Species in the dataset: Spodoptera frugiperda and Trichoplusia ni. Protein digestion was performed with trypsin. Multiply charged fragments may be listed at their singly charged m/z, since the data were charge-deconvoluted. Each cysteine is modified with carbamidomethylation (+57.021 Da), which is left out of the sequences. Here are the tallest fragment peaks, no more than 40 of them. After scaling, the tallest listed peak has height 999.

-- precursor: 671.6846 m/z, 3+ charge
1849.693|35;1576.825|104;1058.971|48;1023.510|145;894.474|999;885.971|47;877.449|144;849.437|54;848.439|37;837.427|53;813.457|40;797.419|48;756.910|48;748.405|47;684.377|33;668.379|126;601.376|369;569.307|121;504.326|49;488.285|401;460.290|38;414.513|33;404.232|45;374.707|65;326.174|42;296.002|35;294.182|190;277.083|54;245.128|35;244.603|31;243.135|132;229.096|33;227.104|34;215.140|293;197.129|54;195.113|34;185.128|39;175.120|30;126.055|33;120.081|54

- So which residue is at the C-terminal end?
  The residue is lysine (K).

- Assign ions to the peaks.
  imm F at 120.08; int. PP at 195.11; int. PV at 197.13; a2 at 215.14; int. EP at 227.10; b2 at 243.14; y2 at 294.18; y5-NH3²⁺ at 326.17; y3-H2O at 404.23; int. PPPPV at 488.29; y4 at 569.31; int. PPPPVI at 601.38; y5 at 668.38; y6 at 797.42; y14²⁺ at 837.43; y7-NH3 at 877.45; y15²⁺ at 885.97; y7 at 894.47; y8 at 1023.51; y13 at 1576.83

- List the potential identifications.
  {"ELPPPPVIM(ox)EPEVFQFK": "very high"}

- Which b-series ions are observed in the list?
  b2.

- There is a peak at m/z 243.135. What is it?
  At m/z 243.135: b2, corresponding to the first 2 residues (EL), charge 1+.

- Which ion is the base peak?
  m/z: 894.474 | Ion: y7 | Description: the last 7 residues (PEVFQFK), charge 1+